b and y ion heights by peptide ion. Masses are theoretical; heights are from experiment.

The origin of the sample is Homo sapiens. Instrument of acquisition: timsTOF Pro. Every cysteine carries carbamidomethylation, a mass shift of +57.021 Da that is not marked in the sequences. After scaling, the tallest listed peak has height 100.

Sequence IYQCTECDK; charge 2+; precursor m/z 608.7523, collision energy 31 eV
277.15 [75] b2
405.21 [48] b3
422.17 [90] y3
551.21 [70] y4
652.26 [64] y5
812.29 [52] y6
940.35 [100] y7
1103.41 [35] y8

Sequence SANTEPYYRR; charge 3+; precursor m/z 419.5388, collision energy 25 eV
377.70 [58] y5^2
442.22 [93] y6^2
492.75 [90] y7^2
494.28 [50] y3
541.75 [32] b9^2
549.77 [100] y8^2
657.35 [18] y4
754.40 [44] y5

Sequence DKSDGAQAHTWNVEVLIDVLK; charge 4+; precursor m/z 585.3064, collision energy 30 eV
244.13 [49] b2
359.27 [72] y3
474.29 [57] y4
506.23 [100] b10^2
700.46 [57] y6
705.82 [83] b13^2
770.34 [54] b14^2
799.53 [86] y7
928.57 [31] y8

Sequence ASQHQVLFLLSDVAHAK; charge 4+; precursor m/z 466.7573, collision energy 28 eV
218.15 [54] y2
355.21 [43] y3
424.19 [20] b4
426.25 [18] y4
456.24 [44] b8^2
525.31 [46] y5
552.25 [84] b5
607.35 [41] y11^2
640.34 [65] y6
651.32 [100] b6
727.37 [86] y7
764.40 [75] b7
789.44 [40] y14^2
840.46 [18] y8
911.47 [21] b8
953.54 [56] y9

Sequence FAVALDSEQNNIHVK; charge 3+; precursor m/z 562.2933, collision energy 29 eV
246.18 [55] y2
318.18 [36] b3
362.71 [65] y6^2
383.24 [56] y3
389.22 [49] b4
496.32 [57] y4
502.30 [49] b5
592.29 [87] y10^2
610.37 [44] y5
648.83 [40] y11^2
684.35 [50] y12^2
720.35 [16] b13^2
724.41 [100] y6
733.88 [58] y13^2
769.40 [41] y14^2
769.88 [44] b14^2
852.47 [57] y7
981.51 [17] y8
1068.54 [14] y9
1183.57 [27] y10

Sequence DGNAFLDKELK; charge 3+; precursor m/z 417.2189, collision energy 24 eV
287.10 [57] b3
316.68 [33] y5^2
358.14 [51] b4
482.28 [82] y8^2
517.33 [13] y4
539.30 [100] y9^2
632.36 [17] y5
745.45 [36] y6

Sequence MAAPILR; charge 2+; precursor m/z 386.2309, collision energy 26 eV
288.20 [31] y2
401.29 [50] y3
569.38 [100] y5
597.34 [8] b6
640.41 [39] y6

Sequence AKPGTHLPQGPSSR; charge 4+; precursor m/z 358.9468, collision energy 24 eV
262.15 [44] y2
349.18 [100] y3
446.24 [47] y4
503.26 [92] y5
592.32 [86] b6

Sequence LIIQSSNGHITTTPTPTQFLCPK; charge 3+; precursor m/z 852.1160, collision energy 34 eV
227.18 [24] b2
244.17 [23] y2
340.26 [19] b3
404.20 [16] y3
468.32 [26] b4
475.76 [47] b9^2
495.76 [100] y8^2
517.28 [20] y4
532.30 [30] b10^2
546.28 [24] y9^2
555.35 [21] b5
582.82 [39] b11^2
594.81 [64] y10^2
645.33 [28] y11^2
664.35 [31] y5
683.87 [33] b13^2
695.86 [20] y12^2
732.40 [31] b14^2
756.43 [39] b7
782.92 [31] b15^2
792.41 [34] y6
871.45 [19] y15^2
893.45 [23] y7
946.00 [29] b18^2
950.51 [18] b9
990.51 [49] y8
1044.01 [22] y19^2
1091.56 [18] y9
1108.04 [32] y20^2
1164.59 [33] y21^2
1188.61 [44] y10
1265.68 [22] b12
1289.66 [20] y11
1366.73 [20] b13

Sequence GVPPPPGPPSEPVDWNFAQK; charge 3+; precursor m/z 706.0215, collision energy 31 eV
351.20 [64] b4
493.28 [66] y4
552.78 [100] y9^2
602.33 [97] b7
793.40 [71] y6
883.43 [72] y16^2
908.43 [85] y7
931.96 [67] y17^2
1007.49 [51] y8
1104.55 [42] y9

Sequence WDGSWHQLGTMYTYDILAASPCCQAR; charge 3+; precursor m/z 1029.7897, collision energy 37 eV
396.17 [52] y6^2
475.20 [67] y8^2
534.25 [44] y4
567.26 [47] y10^2
694.28 [52] y5
731.81 [45] b12^2
791.33 [92] y6
878.36 [71] y7
897.36 [50] b7
921.38 [45] b15^2
949.40 [45] y8
977.93 [100] b16^2
1020.43 [60] y9
1034.47 [40] b17^2
1067.47 [69] b9
1069.99 [52] b18^2
1105.50 [61] b19^2
1133.52 [28] y10
1149.02 [32] b20^2
1246.60 [37] y11
1457.13 [44] b25^2